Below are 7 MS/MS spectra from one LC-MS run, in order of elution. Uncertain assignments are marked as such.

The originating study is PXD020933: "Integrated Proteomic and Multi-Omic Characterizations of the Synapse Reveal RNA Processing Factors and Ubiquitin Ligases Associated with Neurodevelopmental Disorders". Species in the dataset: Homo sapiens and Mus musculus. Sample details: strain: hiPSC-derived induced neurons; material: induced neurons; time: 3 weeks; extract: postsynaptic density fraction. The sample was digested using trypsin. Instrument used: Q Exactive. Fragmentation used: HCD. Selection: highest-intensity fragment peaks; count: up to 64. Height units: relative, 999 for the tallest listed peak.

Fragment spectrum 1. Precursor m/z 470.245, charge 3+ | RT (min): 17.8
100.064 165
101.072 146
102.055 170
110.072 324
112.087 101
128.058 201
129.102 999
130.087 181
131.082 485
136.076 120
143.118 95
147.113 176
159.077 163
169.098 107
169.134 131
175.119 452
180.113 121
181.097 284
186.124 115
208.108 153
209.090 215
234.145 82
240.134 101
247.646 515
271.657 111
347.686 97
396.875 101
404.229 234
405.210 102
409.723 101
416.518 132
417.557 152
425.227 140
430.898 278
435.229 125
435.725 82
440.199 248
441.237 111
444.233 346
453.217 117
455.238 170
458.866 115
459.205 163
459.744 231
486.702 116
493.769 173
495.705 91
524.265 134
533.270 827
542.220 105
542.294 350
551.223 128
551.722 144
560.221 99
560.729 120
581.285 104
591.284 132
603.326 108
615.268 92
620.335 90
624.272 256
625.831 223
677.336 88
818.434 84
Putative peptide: SAK(cam)EEIAEYRR
Certainty: moderate, 75%
Fragment annotation:
y(1): 175.119
y(3)++: 247.646
y(5)++: 347.686
y(6)++: 404.229
y(8)++: 533.270
y(9)++: 625.831
y(9)+++: 417.557
y(10)+++: 441.237
b(2): 159.077
y(5)-NH3: 677.336
y(7)-H2O++: 459.744
y(8)-H2O++: 524.265
a(2): 131.082
imm(E): 102.055
imm(R-NH3): 112.087
imm(Y): 136.076

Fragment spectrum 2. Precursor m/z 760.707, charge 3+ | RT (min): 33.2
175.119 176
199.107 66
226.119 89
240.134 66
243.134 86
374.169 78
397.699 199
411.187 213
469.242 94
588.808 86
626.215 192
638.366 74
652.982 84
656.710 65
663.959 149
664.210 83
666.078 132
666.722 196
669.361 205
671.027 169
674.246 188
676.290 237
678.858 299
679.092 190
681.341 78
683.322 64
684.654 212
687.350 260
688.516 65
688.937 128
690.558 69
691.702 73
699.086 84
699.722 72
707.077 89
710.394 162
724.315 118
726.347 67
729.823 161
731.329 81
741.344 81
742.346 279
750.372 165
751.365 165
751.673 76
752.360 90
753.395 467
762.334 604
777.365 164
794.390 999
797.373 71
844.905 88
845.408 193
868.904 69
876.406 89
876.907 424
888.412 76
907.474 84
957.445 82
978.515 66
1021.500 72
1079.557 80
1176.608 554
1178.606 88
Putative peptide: ASGSALGGESSAQPTALPQGEHAR selected as M+1
Certainty: high, 85%
Calculated monoisotopic mass: 2278.0938 Da
Intensity explained: 26%
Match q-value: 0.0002
Fragment annotation:
y(1): 175.119
y(7): 794.390
y(7)++: 397.699
y(8): 907.474
y(9): 978.515
y(10): 1079.557
y(11): 1176.608
y(11)++: 588.808
b(5): 374.169
y(7)-NH3: 777.365
y(18)-NH3++: 888.412
b(6)-H2O: 469.242

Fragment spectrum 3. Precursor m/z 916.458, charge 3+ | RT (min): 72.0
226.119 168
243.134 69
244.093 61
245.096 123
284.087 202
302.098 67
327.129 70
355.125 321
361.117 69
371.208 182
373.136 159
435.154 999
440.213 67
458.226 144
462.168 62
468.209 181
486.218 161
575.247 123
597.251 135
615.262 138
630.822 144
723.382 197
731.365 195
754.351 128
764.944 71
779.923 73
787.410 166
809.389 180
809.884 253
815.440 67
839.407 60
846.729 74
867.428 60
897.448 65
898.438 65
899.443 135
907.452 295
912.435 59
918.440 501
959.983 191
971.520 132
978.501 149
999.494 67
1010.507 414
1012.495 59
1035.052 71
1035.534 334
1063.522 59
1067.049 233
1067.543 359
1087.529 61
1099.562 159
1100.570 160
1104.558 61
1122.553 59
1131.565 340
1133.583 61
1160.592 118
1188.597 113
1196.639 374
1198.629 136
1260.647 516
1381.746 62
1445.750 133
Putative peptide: EGDALELTC(cam)EAIGKPQPVM(ox)VTW(diox)VR
Certainty: moderate, 80%
Fragment annotation:
y(6): 839.407
y(8): 1035.534
y(10): 1260.647
y(10)++: 630.822
y(12): 1445.750
y(12)++: 723.382
y(13)++: 779.923
y(14)++: 815.440
y(16)++: 959.983
y(17)++: 1010.507
y(18)++: 1067.049
y(19)++: 1131.565
b(3): 302.098
b(4): 373.136
b(5): 486.218
b(6): 615.262
y(10)-CH4SO: 1196.639
y(17)-CH4SO++: 978.501
y(18)-CH4SO++: 1035.052
y(19)-CH4SO++: 1099.562
y(19)-H2O++: 1122.553
b(3)-H2O: 284.087
b(4)-H2O: 355.125
b(5)-H2O: 468.209
b(6)-H2O: 597.251
a(5): 458.226
GDA internal: 244.093
C(cam)EA internal: 361.117
TC(cam)EA internal: 462.168
y(18)++ iso1: 1067.543

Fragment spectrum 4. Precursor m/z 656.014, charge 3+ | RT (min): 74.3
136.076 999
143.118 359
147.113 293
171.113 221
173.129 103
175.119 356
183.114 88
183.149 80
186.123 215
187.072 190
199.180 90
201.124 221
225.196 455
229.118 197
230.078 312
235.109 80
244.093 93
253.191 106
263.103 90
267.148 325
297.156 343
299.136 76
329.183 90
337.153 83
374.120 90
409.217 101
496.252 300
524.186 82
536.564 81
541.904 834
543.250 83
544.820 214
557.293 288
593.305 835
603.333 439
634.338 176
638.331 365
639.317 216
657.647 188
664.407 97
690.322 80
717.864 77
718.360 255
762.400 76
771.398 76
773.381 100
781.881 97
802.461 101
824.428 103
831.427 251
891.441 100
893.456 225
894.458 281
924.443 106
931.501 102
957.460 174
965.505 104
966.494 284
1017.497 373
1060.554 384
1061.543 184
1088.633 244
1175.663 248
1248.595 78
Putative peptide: VAFDEEVSPEVVEIFKK selected as M+1
Certainty: moderate, 80%
Fragment annotation:
y(1): 147.113
y(5): 664.407
y(9): 1088.633
y(9)++: 544.820
y(10): 1175.663
y(14)++: 824.428
b(2): 171.113
a(2): 143.118

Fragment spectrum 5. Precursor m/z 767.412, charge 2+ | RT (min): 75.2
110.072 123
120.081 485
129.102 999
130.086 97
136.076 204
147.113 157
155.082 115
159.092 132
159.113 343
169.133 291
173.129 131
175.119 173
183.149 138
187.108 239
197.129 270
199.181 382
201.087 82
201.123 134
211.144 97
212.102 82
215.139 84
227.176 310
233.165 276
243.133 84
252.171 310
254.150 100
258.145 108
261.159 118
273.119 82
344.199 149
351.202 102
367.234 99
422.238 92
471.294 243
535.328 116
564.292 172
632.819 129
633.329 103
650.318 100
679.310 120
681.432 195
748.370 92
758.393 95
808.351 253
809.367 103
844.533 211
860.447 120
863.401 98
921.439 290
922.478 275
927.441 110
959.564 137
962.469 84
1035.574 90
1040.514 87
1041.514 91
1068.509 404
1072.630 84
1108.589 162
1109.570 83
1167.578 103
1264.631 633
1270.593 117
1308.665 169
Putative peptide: (fo)-IKPVFIEDANFGR
Certainty: moderate, 75%
Not ruled out: IK(fo)PVFIEDANFGR - very low, 10%
The fragments leave the site open.
Fragment annotation, assuming the first:
y(1): 175.119
y(5): 564.292
y(6): 679.310
y(7): 808.351
y(8): 921.439
y(9): 1068.509
y(10): 1167.578
y(11): 1264.631
y(11)++: 632.819
b(3): 367.234
b(2)-H2O: 252.171
parent-H2O++: 758.393
PVF internal: 344.199
imm(F): 120.081

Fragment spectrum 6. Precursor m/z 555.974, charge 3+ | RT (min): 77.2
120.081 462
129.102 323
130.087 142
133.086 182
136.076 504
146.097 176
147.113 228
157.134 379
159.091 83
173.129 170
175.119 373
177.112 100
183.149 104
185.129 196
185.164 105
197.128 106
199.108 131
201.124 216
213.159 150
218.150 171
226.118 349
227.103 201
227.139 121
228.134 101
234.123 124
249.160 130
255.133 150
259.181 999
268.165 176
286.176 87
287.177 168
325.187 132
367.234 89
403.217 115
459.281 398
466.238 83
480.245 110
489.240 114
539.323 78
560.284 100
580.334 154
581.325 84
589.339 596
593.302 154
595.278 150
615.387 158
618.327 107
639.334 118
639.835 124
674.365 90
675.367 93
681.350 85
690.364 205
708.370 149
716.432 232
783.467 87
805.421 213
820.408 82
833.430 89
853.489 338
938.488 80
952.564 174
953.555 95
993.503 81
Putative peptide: (+26)-FLSDPQVHTVLVER
Certainty: moderate, 80%
Fragment annotation:
y(1): 175.119
y(5): 615.387
y(6): 716.432
y(7): 853.489
y(8): 952.564
y(10)++: 589.339
y(12)++: 690.364
b(2): 287.177
b(4): 489.240
y(10)-H2O++: 580.334
y(12)-H2O++: 681.350
a(1): 146.097
a(2): 259.181
PQV internal: 325.187
imm(F): 120.081

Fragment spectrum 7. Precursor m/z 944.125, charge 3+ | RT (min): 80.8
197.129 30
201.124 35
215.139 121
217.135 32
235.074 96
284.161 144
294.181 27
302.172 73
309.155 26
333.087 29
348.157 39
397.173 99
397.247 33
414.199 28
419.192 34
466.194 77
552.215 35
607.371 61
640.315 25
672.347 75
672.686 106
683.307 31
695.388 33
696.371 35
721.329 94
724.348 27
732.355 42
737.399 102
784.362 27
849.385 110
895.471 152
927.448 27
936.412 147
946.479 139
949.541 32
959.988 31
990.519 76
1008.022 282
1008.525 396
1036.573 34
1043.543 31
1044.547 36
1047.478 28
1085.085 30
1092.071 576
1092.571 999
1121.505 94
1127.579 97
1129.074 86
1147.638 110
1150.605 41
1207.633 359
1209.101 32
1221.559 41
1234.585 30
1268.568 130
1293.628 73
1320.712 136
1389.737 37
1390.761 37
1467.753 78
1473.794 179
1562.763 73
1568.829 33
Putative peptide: EIGDC(cam)APAPGAPSTDLC(cam)LPALDYLRR selected as M+2
Certainty: high, 90%
Calculated monoisotopic mass: 2827.3633 Da
Intensity explained: 46%
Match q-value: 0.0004
Fragment annotation:
y(4): 607.371
y(11)++: 695.388
y(15)++: 895.471
y(18)++: 1008.022
y(19)++: 1043.543
y(20)++: 1092.071
y(21)++: 1127.579
y(24)++: 1293.628
b(4)-H2O: 397.173
a(2): 215.139
GDC(cam) internal: 333.087
y(18)++ iso1: 1008.525
y(20)++ iso1: 1092.571